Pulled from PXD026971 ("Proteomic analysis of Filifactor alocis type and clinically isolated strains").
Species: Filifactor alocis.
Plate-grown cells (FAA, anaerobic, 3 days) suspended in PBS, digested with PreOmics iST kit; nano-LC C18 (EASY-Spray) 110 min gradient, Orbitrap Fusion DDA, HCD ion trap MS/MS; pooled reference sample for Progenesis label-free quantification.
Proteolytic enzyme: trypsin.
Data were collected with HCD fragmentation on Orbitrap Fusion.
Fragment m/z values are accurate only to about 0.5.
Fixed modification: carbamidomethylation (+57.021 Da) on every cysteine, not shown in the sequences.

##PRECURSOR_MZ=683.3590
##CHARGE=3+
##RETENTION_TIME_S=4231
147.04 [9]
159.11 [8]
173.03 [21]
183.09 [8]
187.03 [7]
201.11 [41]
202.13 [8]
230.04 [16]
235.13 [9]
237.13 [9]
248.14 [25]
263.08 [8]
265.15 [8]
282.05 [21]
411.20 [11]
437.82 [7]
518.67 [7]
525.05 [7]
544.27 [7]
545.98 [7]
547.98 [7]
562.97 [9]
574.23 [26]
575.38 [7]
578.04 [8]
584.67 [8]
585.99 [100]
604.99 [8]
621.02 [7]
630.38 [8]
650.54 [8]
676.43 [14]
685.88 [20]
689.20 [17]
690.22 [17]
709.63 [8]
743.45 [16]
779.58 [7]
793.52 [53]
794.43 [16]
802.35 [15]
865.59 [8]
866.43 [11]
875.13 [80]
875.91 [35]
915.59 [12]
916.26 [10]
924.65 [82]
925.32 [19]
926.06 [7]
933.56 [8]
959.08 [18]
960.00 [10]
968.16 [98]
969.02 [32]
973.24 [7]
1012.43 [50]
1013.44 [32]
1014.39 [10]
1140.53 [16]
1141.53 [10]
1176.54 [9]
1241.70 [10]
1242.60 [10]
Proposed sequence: ISVYTDQTKPLIDYYTK
P(correct): 0.99
Modifications: none
Formula: C95H146N20O30
Calculated monoisotopic mass: 2047.0514 Da
Share of listed intensity explained: 58%
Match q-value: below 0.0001
Source protein: Adenylate kinase (adk, D6GQ51)
Position in protein: 172-188
Species: Filifactor alocis
Measured neutral mass: 2047.055 Da
Order not fixed by the main ion series: T5-Q7, P10-L11
Fragment matches: 147.04 y1, 173.03 a2, 183.09 b2-H2O, 201.11 b2, 230.04 y2-H2O, 248.14 y2, 282.05 b3-H2O, 411.20 y3, 518.67 b9²⁺, 574.23 y4, 575.38 y4+i, 676.43 y11-H2O²⁺, 689.20 y5, 793.52 y13²⁺, 802.35 y6, 875.13 y14²⁺, 915.59 y15-H2O²⁺ or y7, 924.65 y15²⁺, 959.08 y16-H2O²⁺, 968.16 y16²⁺, 1012.43 y8, 1013.44 y8+i, 1140.53 y9, 1141.53 y9+i, 1241.70 y10